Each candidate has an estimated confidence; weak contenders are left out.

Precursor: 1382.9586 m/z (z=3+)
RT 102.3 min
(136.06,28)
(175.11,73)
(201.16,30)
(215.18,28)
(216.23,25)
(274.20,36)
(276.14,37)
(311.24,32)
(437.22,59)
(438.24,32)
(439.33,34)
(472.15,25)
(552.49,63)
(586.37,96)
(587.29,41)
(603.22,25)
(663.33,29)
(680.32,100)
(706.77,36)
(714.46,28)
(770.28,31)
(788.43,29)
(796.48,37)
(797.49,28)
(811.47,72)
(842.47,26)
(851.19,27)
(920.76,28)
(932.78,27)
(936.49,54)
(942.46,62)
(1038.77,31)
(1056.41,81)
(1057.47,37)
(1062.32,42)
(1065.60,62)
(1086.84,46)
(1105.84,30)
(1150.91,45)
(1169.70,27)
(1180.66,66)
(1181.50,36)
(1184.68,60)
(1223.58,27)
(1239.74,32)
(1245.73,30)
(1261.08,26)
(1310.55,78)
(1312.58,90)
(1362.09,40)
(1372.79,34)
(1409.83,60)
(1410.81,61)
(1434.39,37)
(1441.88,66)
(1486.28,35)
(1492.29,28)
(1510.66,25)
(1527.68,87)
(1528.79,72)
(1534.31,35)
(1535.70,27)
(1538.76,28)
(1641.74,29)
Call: SVFSERTEESSAVQYFQFYGYLSQQQNMMQDYVR selected as M+1, low, 45% / SVFSERTEESSAVQ[Deamidated]YFQFYGYLSQQQNMMQDYVR, low, 40% / something else, very low, 15%
Peaks accounted for, assuming the first:
ion	m/z
imm Y	136.06
y1	175.11
y2	274.20
y3	437.22
y7 2+	472.15
y4	552.49
y5-NH3	663.33
y5	680.32
y6	811.47
b15 2+	851.19
b8	936.49
y7	942.46
y8	1056.41
y8 M+1	1057.47
b18 2+	1062.32
b9	1065.60
y9	1184.68
y19 2+	1223.58
b11	1239.74
b12 or b22 2+	1310.55
y10	1312.58
b13 or y22-H2O 2+	1409.83
y12-NH3	1510.66
y12	1527.68
y12 M+1	1528.79

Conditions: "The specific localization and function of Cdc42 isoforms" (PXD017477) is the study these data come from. Organism of origin: Homo sapiens. The protease used was trypsin. Run on Orbitrap Fusion, fragmented with HCD. MS2 resolution: low (0.5 m/z tolerance).